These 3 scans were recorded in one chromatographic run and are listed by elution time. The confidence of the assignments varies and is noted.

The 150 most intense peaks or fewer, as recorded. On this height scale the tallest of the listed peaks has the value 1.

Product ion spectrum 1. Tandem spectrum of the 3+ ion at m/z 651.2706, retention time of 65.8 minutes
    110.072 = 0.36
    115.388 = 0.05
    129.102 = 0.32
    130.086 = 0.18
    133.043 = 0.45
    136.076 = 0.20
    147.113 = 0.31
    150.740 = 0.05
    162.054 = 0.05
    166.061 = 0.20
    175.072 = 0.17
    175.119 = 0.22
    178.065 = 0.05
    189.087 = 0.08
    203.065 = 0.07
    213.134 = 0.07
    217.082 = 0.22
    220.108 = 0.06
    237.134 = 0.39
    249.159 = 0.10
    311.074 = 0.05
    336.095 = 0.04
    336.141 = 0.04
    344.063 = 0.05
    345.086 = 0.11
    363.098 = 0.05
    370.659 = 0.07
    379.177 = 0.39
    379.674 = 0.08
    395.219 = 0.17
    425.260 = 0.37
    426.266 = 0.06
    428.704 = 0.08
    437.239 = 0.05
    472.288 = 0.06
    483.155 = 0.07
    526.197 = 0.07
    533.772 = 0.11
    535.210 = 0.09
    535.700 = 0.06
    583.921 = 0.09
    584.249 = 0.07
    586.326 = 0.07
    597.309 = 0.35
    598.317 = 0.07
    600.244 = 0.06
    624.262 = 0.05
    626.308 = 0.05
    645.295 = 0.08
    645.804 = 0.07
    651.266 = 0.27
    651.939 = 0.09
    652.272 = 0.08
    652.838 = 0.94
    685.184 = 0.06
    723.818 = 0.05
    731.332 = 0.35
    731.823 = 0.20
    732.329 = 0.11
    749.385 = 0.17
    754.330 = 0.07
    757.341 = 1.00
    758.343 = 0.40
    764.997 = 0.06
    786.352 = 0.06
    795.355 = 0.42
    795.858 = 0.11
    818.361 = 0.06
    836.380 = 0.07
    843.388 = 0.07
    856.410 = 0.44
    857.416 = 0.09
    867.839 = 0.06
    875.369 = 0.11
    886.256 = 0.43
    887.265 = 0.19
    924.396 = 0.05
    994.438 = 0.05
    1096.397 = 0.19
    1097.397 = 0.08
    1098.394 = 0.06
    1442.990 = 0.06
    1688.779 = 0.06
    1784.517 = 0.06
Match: DSC[+57.0215]QGDSGGPLVC[+57.0215]GDHLR with a sodium ion in place of a proton (+21.982 Da) (unlocalised), 0.90
Protein match: Kallikrein-6 isoform A preproprotein (KLK6, F6XIP4)
Taxon: Macaca mulatta
Precursor neutral mass: 1950.790 Da
Marked peaks: immonium H at 110.072 | immonium C(cam) at 133.043 | a2 at 175.072 | y1 at 175.119 | b2 at 203.065 | y3 2+ at 213.134 | b3-H2O at 345.086 | b3 at 363.098 | y6-NH3 2+ at 370.659 | y6 2+ at 379.177 | y3 at 425.260 | y3 isotope at 426.266 | y7 2+ at 428.704 | y9 2+ at 533.772 | y5 at 597.309 | y5 isotope at 598.317 | parent 3+ at 651.266 | b6 at 685.184 | y14 2+ at 731.332 | y6 at 757.341 | y6 isotope at 758.343 | y15-H2O 2+ at 786.352 | y15 2+ at 795.355 | y15 2+ isotope at 795.858 | y7 at 856.410 | y7 isotope at 857.416 | y16 2+ at 875.369 | b9 at 886.256 | b9 isotope at 887.265 | b11 at 1096.397 | b11 isotope at 1097.397 | b11 2nd isotope at 1098.394

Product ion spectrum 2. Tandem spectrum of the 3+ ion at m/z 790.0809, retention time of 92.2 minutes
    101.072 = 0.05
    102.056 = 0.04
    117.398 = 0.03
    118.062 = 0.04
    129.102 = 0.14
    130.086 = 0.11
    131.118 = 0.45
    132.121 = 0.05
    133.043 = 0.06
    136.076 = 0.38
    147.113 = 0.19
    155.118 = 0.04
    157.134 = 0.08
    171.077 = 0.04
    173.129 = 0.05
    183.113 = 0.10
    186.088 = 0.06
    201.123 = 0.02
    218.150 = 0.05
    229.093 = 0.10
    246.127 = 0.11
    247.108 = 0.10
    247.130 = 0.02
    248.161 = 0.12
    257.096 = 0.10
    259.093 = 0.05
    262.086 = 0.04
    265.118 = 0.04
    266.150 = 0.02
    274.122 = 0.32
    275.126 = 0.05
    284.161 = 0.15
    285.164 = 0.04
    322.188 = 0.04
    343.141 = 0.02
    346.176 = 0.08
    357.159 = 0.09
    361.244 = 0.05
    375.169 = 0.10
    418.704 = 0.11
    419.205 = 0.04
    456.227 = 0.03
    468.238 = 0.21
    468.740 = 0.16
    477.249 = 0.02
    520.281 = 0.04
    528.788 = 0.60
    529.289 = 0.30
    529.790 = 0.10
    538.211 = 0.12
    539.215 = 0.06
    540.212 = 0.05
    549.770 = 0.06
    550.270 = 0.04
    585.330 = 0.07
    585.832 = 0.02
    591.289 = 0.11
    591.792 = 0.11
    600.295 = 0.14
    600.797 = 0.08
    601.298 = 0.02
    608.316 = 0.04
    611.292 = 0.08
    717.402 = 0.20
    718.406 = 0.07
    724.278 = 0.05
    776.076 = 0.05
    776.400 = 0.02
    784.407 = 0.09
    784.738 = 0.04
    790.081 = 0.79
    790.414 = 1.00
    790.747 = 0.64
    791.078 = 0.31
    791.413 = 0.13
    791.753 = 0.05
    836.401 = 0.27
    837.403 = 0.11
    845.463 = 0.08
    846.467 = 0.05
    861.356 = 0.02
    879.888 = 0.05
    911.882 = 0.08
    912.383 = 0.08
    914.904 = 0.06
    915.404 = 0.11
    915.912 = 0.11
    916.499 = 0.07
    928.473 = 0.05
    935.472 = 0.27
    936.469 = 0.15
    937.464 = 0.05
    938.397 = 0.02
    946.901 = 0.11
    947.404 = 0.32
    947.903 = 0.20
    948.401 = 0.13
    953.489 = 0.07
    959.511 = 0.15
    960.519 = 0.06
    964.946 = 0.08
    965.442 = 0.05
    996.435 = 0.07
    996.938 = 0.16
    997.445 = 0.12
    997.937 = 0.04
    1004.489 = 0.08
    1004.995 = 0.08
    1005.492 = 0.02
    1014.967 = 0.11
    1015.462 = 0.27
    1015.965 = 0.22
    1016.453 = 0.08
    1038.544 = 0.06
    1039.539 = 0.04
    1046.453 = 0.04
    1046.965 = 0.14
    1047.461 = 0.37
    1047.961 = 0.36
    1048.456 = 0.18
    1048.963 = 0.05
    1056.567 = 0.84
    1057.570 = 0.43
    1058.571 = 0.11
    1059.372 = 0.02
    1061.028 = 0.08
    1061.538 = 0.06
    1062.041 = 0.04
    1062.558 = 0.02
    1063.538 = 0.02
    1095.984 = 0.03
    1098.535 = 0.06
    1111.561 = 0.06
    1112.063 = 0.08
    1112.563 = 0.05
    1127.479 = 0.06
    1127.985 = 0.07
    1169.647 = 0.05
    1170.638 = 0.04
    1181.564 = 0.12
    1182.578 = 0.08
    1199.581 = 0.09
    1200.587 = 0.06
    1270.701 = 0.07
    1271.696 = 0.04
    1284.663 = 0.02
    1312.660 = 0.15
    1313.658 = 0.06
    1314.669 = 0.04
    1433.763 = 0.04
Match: [+43.0058]-GQPREPQVYTLPPSREELTK, 0.50
Precursor neutral mass: 2367.221 Da
Marked peaks: immonium Q at 101.072 | immonium E at 102.056 | y1-H2O at 129.102 | y1-NH3 at 130.086 | immonium Y at 136.076 | y1 at 147.113 | b2 at 229.093 | internal YT-H2O at 247.108 | y2 at 248.161 | internal EE at 259.093 | internal YT at 265.118 | y3 at 361.244 | b7 2+ at 418.704 | b7 2+ isotope at 419.205 | b8 2+ at 468.238 | b8 2+ isotope at 468.740 | y9 2+ at 528.788 | y9 2+ isotope at 529.289 | y9 2+ 2nd isotope at 529.790 | b9 2+ at 549.770 | b9 2+ isotope at 550.270 | y10 2+ at 585.330 | y10 2+ isotope at 585.832 | b10-H2O 2+ at 591.289 | b10-H2O 2+ isotope at 591.792 | b10 2+ at 600.295 | b10 2+ isotope at 600.797 | b10 2+ 2nd isotope at 601.298 | internal PREPQ at 608.316 | b5 at 611.292 | parent-NH3 3+ at 784.407 | parent-NH3 3+ isotope at 784.738 | parent 3+ at 790.081 | parent 3+ isotope at 790.414 | parent 3+ 2nd isotope at 790.747 | parent 3+ 3rd isotope at 791.078 | b7 at 836.401 | b7 isotope at 837.403 | b8 at 935.472 | b8 isotope at 936.469 | b8 2nd isotope at 937.464 | y8 at 959.511 | y8 isotope at 960.519 | b17 2+ at 1004.489 | b17 2+ isotope at 1004.995 | b17 2+ 2nd isotope at 1005.492 | y9 at 1056.567 | y9 isotope at 1057.570 | y9 2nd isotope at 1058.571 | b9 at 1098.535 | b19 2+ at 1111.561 | b19 2+ isotope at 1112.063 | b19 2+ 2nd isotope at 1112.563 | y10 at 1169.647 | b10-H2O at 1181.564 | b10 at 1199.581 | b10 isotope at 1200.587 | y11 at 1270.701 | y11 isotope at 1271.696 | a11 at 1284.663 | b11 at 1312.660 | b11 isotope at 1313.658 | b11 2nd isotope at 1314.669 | y12 at 1433.763

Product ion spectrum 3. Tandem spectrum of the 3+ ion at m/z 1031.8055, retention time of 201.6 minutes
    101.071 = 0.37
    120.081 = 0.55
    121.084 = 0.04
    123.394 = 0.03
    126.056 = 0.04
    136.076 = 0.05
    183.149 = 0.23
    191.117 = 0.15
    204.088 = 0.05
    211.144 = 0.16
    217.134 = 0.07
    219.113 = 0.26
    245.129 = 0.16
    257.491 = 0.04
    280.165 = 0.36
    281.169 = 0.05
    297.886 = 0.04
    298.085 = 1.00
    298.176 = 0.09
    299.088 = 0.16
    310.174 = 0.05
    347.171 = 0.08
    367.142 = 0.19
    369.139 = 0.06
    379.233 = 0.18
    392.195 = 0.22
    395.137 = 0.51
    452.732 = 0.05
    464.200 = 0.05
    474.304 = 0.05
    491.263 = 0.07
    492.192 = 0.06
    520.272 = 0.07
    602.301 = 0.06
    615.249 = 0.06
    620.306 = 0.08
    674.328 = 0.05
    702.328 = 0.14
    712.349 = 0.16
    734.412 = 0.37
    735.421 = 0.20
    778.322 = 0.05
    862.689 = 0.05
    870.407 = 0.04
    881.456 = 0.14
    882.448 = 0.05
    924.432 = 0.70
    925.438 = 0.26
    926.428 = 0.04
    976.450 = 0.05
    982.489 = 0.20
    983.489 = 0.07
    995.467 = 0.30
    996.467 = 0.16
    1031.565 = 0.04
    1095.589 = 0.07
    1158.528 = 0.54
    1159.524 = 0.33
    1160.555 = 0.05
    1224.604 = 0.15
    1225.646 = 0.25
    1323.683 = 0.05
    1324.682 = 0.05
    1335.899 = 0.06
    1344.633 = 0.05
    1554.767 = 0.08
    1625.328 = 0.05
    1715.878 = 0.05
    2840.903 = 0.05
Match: C[+39.9949]GPPPPIDNGDTTSFPLSVYAPDSSVEYK, 0.40
Precursor neutral mass: 3092.395 Da
Marked peaks: immonium F at 120.081 | immonium F isotope at 121.084 | immonium Y at 136.076 | internal PI-CO at 183.149 | internal PI at 211.144 | internal FP-CO at 217.134 | internal FP at 245.129 | internal PLS-H2O at 280.165 | internal PLS-H2O isotope at 281.169 | b3 at 298.085 | internal PLS at 298.176 | b3 isotope at 299.088 | y2 at 310.174 | a4 at 367.142 | b4 at 395.137 | b5 at 492.192 | y4-H2O at 520.272 | a7 at 674.328 | b7 at 702.328 | y6 at 712.349 | y8 at 924.432 | y8 isotope at 925.438 | y9 at 995.467 | y9 isotope at 996.467 | y10 at 1158.528 | y10 isotope at 1159.524 | y12 at 1344.633 | y14 at 1554.767

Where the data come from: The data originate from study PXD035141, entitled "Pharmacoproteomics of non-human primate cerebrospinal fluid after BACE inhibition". The sample originates from Macaca mulatta. Enzymatic digestion was performed using trypsin. MS2 spectra: HCD, acquired on Q Exactive.